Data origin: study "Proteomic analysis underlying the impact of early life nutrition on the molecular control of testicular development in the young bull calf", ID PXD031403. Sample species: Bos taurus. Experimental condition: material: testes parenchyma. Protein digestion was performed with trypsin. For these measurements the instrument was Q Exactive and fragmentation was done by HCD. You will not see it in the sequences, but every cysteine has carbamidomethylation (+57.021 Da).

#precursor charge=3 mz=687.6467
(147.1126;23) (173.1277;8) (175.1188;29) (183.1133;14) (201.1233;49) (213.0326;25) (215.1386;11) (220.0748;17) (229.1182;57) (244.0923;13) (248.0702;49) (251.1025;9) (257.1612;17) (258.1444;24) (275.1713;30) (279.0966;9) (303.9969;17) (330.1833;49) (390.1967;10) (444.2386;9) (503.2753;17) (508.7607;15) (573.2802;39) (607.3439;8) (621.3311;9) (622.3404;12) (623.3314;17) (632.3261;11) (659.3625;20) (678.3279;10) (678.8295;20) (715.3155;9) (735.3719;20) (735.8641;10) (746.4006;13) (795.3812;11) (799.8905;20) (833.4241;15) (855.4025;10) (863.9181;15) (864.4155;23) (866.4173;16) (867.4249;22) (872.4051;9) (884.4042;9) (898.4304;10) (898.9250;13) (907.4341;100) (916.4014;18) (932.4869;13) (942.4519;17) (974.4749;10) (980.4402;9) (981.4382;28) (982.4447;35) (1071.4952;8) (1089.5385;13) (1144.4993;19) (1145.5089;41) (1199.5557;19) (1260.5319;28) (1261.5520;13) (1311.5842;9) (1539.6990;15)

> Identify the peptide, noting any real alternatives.
SCSQEERIEFYELDQK
Posterior probability: 99%
Also possible: none

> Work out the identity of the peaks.
147.1126 y1, 275.1713 y2, 390.1967 y3, 503.2753 y4, 632.3261 y5, 795.3812 y6, 942.4519 y7, 1071.4952 y8, 735.3719 y11++, 799.8905 y12++, 863.9181 y13++, 907.4341 y14++, 248.0702 b2, 715.3155 b11++, 257.1612 y2-H2O, 258.1444 y2-NH3, 855.4025 y13-NH3++, 898.4304 y14-H2O++, 898.9250 y14-NH3++, 220.0748 a2, 864.4155 y13++ M+1